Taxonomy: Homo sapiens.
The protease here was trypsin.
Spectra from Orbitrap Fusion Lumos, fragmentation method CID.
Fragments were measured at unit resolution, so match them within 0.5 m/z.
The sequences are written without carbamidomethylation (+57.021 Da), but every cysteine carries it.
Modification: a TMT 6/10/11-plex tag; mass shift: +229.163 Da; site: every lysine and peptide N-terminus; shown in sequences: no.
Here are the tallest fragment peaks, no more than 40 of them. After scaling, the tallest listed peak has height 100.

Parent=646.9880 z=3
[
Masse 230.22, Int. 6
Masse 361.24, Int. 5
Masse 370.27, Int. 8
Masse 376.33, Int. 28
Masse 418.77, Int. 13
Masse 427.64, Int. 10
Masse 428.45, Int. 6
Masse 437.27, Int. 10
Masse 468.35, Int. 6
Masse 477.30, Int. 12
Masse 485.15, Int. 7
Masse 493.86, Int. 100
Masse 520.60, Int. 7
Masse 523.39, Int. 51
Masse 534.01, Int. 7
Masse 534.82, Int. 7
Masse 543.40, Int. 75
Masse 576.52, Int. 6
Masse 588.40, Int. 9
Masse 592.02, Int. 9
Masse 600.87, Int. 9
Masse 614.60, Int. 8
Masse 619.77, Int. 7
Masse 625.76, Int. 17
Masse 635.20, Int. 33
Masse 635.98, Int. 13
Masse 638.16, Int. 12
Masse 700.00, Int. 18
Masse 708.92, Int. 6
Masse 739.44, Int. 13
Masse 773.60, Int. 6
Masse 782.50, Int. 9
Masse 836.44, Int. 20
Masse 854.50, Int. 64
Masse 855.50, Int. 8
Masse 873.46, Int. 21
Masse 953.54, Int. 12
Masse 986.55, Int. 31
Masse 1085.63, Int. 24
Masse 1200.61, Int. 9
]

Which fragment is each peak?
y1 = 376.33, y2 = 523.39, y4 = 739.44, y4²⁺ = 370.27, y5 = 854.50, y6 = 953.54, y6²⁺ = 477.30, y7²⁺ = 534.01, b3 = 588.40, b6 = 873.46, b6²⁺ = 437.27, b7 = 986.55, b7²⁺ = 493.86, b8 = 1085.63, b8²⁺ = 543.40, b9 = 1200.61, b9²⁺ = 600.87, b11²⁺ = 708.92, y5-H2O = 836.44, y6-H2O²⁺ = 468.35, b9-H2O²⁺ = 592.02, b11-H2O²⁺ = 700.00, b12-H2O²⁺ = 773.60

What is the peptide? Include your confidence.
ENDNGNLVDSEM[Oxidation]K
Confidence: near certain

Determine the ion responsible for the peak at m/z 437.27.
Ion: b6²⁺. m/z: 437.27. Corresponds to the first 6 residues (ENDNGN), charge 2+.